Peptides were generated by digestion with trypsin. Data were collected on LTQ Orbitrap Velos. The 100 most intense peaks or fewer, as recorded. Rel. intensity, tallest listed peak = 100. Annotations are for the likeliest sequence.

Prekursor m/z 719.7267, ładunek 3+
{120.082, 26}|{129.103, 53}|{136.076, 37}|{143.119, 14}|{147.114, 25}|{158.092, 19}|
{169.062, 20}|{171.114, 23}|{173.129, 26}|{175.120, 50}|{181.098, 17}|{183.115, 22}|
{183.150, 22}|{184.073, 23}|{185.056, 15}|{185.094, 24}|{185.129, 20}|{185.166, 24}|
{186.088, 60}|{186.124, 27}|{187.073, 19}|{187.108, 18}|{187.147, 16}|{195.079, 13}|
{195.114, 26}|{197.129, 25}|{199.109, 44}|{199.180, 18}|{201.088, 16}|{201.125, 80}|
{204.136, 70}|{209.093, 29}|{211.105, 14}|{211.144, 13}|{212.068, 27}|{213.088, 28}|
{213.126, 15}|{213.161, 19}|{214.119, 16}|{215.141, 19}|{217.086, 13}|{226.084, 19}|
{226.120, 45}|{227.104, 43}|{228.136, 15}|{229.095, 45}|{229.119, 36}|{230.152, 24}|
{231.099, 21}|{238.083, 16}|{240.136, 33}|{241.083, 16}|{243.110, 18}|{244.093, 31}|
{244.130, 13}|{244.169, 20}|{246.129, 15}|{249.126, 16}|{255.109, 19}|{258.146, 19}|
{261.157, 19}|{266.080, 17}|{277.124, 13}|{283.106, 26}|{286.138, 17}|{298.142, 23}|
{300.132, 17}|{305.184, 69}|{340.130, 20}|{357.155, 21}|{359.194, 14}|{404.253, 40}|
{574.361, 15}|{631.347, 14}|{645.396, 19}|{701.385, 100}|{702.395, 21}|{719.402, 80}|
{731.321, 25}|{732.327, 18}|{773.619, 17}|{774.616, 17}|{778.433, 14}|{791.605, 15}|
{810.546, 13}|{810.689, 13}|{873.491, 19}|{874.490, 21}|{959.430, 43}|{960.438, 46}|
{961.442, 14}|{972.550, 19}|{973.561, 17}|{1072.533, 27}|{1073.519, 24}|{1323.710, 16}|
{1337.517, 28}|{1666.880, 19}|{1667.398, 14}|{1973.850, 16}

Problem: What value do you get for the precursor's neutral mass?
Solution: It is 2156.158 Da, since (m/z − 1.00728) × 3 gives that value.

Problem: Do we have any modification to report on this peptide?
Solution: No, none to report.

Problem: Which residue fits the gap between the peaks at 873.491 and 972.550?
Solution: Peak-to-peak difference 99.059; matches valine (V), residue mass 99.068.

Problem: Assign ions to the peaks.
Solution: 147.114 y1 +K, 204.136 y2 +G, 305.184 y3 +T, 404.253 y4 +V, 574.361 y6 +GI, 645.396 y7 +A, 873.491 y9 +NN, 972.550 y10 +V, 230.152 b2 +TK, 359.194 b3 +E, 731.321 b7, 959.430 b9 +ID, 1072.533 b10 +I, 129.103 y1-H2O, 186.124 y2-H2O, 187.108 y2-NH3, 213.126 b2-NH3, 357.155 b7-H2O²⁺, 732.327 b7+i, 874.490 y9+i, 960.438 b9+i, 961.442 b9+2i, 973.561 y10+i

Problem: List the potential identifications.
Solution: TKEEAGDIDILVNNAGIVTGK
Estimated probability: 99%

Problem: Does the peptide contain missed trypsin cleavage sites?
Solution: 1; cleavage was missed after K2.

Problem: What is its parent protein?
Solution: All-trans-retinol dehydrogenase (NAD+) (MGAL_10B071857, A0A8B6CKL4), residues 113 to 133.

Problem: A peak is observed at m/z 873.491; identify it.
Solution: The identity of the m/z 873.491 peak is y9: the last 9 residues (NNAGIVTGK), charge 1+.